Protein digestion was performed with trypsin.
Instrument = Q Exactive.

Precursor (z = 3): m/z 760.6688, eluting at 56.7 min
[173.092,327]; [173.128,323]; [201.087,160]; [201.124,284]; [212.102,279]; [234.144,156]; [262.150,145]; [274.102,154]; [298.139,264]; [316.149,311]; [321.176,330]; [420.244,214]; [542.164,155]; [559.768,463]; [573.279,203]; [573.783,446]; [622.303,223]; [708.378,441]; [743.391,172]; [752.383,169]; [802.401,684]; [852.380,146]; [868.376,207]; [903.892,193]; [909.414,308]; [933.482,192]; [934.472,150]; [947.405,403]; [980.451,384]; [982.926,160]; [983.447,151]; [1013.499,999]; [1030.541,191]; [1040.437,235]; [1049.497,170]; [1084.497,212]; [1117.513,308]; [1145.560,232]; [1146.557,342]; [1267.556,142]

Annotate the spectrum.
173.128 (a2), 201.124 (b2), 234.144 (y2), 274.102 (internal SDA), 298.139 (b3-H2O), 316.149 (b3), 321.176 (y3), 420.244 (y4), 622.303 (y6), 868.376 (y16(2+)), 903.892 (y17(2+)), 909.414 (y9), 947.405 (y18(2+)), 980.451 (y10), 982.926 (y19(2+)), 1040.437 (y20(2+)), 1117.513 (y11)

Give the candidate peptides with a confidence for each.
LSDASAMDEDKHATADSDVSSK (prob. 99%)